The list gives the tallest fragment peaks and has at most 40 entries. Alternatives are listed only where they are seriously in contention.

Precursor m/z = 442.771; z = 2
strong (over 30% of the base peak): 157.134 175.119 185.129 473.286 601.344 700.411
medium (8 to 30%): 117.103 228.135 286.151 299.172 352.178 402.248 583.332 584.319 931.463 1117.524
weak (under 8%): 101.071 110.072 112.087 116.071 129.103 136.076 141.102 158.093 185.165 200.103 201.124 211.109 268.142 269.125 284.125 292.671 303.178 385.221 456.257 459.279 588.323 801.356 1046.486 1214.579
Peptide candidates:
1) AIVQAVQR: 0.99
Calculated monoisotopic mass: 883.5240 Da | Matched intensity: 76% | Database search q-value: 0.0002 | Precursor neutral mass: 883.527 Da | Residues the ladder does not order: A1-I2
Fragment annotation:
- 175.119: y1+
- 303.178: y2+
- 402.248: y3+
- 473.286: y4+
- 601.344: y5+
- 700.411: y6+
- 185.129: b2+
- 158.093: y1-NH3+
- 286.151: y2-NH3+
- 385.221: y3-NH3+
- 456.257: y4-NH3+
- 584.319: y5-NH3+
- 157.134: a2+
- 200.103: internal QA
- 228.135: internal VQ
- 299.172: internal VQA
- 101.071: imm Q
- 112.087: imm R-NH3
Probably mixed in: IPADIDDEQRR/3 at m/z 443.23, with y3+ 459.279, y4+ 588.323, y7+ 931.463, y8+ 1046.486, y9+ 1117.524, y10+ 1214.579

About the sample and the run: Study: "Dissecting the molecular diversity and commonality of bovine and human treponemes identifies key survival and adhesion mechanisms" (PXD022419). Sample conditions: material: cell pellet. Proteins were digested with trypsin. The mass spectrometer used for acquisition was Q Exactive.